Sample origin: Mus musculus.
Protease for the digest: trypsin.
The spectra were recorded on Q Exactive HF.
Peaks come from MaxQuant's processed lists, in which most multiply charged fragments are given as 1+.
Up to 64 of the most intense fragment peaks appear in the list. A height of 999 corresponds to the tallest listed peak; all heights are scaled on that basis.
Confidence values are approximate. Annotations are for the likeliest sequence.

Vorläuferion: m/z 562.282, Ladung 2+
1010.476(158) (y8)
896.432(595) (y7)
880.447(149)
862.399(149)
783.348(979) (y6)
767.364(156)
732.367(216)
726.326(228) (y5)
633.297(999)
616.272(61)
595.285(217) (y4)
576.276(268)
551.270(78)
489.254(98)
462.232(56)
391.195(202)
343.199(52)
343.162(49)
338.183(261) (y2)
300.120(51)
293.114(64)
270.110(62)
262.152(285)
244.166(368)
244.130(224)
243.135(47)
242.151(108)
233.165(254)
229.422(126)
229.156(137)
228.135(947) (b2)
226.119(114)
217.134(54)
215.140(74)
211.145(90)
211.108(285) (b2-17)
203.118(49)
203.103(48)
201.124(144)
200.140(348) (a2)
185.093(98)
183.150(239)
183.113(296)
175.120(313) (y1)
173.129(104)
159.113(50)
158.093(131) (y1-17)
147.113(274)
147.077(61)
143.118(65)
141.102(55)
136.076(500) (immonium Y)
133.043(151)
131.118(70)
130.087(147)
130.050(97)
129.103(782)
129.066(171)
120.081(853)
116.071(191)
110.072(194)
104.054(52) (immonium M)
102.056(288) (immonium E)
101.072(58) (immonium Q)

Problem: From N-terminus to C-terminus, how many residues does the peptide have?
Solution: 9 amino acid residues.

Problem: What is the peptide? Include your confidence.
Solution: LNLGMQEYR
P(correct): 0.99

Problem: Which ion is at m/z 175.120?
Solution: m/z 175.120 is assigned as y1, that is, the last residue (R), charge 1+.

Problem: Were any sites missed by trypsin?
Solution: No missed cleavages.